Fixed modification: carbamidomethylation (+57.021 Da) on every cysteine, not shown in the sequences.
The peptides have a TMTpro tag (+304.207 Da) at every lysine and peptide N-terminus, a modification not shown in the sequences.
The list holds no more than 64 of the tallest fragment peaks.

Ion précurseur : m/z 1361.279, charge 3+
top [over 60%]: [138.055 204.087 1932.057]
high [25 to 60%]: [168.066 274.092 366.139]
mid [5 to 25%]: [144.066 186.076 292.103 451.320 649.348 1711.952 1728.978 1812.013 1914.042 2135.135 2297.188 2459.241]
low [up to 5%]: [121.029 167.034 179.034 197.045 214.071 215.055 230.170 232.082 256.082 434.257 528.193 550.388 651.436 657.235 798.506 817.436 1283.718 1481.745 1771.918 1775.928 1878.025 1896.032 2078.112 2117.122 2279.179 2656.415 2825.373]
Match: ENTPAN(+2350.83)FTVK via the M+2 peak (90%)
PTMs: an N-glycan of composition HexNAc4Hex5Fuc1NeuAc2 on N6
Molecular formula: C155[13C]14H273N21[15N]4O88
Calculated monoisotopic mass: 4078.8007 Da
Protein match: Platelet endothelial cell adhesion molecule (PECAM1, A0A9F2QZG0)
Protein positions: 447-456
Protein's organism: Python bivittatus
Neutral mass: 4080.815 Da (M+2 peak)
Stretches of unproven order: N2-T3, P4-A5
Matched peaks:
- ox HexNAc fragment, 138.055
- ox HexNAc fragment, 144.066
- ox HexNAc-2H2O, 168.066
- ox HexNAc-H2O, 186.076
- ox HexNAc, 204.087
- ox NeuAc-H2O, 274.092
- ox NeuAc, 292.103
- ox HexHexNAc, 366.139
- b1+, 434.257
- y1+, 451.320
- ox Hex2HexNAc, 528.193
- y2+, 550.388
- b3+, 649.348
- y3+, 651.436
- ox HexHexNAcNeuAc, 657.235
- y4+, 798.506
- b5+, 817.436
- Y0+, 1728.978
- Y1+, 1932.057
- Y1+Fuc+, 2078.112
- Y2+, 2135.135
- Y3+, 2297.188
- Y4+, 2459.241

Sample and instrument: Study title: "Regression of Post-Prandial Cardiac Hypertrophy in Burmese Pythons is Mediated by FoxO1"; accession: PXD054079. Organism of origin: Python bivittatus. Sample details: material: heart ventricle tissue; mixed: pooled feeding timepoints (TMT multiplex). Protease for the digest: trypsin. Spectra from Q Exactive HF-X. Fragments with a clear isotope pattern were recalculated as singly charged ions.